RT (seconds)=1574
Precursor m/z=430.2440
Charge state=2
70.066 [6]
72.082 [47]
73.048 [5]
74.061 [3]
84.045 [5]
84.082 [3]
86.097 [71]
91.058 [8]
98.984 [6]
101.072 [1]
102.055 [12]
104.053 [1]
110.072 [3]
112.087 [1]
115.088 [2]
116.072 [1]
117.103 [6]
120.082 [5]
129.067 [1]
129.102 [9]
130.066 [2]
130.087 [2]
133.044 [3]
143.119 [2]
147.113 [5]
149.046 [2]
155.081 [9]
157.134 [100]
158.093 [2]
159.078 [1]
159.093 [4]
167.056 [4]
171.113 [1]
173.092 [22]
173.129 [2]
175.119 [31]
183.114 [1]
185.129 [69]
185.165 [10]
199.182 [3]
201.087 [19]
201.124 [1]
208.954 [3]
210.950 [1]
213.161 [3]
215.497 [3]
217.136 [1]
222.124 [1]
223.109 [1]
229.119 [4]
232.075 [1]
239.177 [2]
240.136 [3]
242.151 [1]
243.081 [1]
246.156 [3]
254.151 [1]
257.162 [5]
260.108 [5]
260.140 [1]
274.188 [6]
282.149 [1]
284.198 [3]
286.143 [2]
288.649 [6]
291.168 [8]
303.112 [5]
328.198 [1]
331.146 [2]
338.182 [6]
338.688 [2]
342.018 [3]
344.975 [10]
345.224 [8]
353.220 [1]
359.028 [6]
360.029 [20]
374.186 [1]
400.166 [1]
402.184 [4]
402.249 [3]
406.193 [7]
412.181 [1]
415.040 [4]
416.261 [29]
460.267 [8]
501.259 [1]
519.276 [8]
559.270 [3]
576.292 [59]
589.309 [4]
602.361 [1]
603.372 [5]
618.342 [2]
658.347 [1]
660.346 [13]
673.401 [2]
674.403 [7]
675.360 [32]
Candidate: ALVC[+57.0215]AAVR [99%]
PTMs: carbamidomethylation on C4 | Molecular formula: C36H66N12O10S | Theoretical neutral mass: 858.4746 Da | Mass error: -1.3 ppm | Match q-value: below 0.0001 | Protein match: Nudix hydrolase domain-containing protein (FRAAL6553, Q0RBK8) | Position in protein: 76-83 | Measured neutral mass: 858.473 Da | Order taken from the database: A1-L2
Fragment matches:
- 72.082: imm(V)
- 86.097: imm(L/I)
- 112.087: imm(R-NH3)
- 133.044: imm(C(cam))
- 143.119: int AV-CO
- 157.134: a2
- 158.093: y1-NH3
- 171.113: int AV
- 175.119: y1
- 185.129: b2
- 185.165: int LV-CO
- 213.161: int LV
- 232.075: int C[+57.0215]A
- 242.151: int AAV
- 257.162: y2-NH3
- 260.108: int VC[+57.0215]
- 274.188: y2
- 284.198: b3
- 288.649: y5(2+)
- 303.112: int C[+57.0215]AA
- 328.198: y3-NH3
- 331.146: int VC[+57.0215]A
- 338.182: y6(2+)
- 345.224: y3
- 416.261: y4
- 559.270: y5-NH3
- 576.292: y5
- 675.360: y6

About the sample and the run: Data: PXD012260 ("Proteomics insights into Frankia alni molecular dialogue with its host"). Sample organism: Frankia alni ACN14a. The sample: strain: ACN14a. Digestion enzyme: trypsin. MS instrument: Q Exactive.